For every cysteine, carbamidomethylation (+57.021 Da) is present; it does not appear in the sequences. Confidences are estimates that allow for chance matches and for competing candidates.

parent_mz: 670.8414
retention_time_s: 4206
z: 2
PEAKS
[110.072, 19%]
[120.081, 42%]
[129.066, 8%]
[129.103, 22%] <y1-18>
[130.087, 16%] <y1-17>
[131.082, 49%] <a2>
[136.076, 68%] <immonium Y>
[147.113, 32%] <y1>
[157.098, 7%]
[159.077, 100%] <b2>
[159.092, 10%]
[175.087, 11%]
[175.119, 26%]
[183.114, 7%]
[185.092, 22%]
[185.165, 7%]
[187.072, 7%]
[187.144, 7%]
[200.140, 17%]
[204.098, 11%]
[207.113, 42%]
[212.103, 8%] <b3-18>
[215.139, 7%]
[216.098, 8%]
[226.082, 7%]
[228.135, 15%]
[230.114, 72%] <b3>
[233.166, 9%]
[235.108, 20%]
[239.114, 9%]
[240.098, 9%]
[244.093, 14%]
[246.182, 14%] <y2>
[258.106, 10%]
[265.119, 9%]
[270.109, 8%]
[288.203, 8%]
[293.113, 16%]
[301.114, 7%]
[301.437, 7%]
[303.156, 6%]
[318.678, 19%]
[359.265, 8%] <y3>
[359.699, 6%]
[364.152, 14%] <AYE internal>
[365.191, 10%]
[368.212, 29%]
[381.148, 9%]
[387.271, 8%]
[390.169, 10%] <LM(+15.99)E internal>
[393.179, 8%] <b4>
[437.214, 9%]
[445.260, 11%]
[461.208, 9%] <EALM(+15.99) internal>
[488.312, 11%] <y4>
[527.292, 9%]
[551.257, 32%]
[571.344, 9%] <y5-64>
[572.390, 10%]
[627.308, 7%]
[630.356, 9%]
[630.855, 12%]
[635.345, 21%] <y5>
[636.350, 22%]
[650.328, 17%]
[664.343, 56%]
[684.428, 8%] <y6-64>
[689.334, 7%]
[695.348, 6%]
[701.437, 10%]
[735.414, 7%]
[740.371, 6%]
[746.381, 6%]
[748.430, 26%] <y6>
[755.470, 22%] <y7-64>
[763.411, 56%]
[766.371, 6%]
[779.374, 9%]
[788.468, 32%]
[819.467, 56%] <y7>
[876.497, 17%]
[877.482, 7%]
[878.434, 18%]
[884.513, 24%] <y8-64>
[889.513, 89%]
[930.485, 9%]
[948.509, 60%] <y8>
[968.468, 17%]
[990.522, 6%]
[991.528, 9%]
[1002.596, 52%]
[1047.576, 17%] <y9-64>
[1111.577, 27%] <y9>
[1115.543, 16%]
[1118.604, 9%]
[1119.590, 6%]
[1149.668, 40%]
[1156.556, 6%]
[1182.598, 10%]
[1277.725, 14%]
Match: SAAYEALM(+15.99)EIVK
Confidence: 0.99
Mods: oxidation on M8; Elemental formula: C59H97N13O20S; Precursor mass error: -0.8 ppm; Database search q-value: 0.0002; Protein match: Importin subunit beta-1 (kpnb1, A0A0R4IMZ8); Residues: 526-537; Protein's organism: Danio rerio; Observed mass: 1339.668 Da; Order not fixed by the main ion series: S1-A2

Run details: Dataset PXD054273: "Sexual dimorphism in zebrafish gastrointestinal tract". Derived from Danio rerio. The sample: material: gastrointestinal tract. The protease here was trypsin. MS/MS on Q Exactive HF, fragmentation by HCD.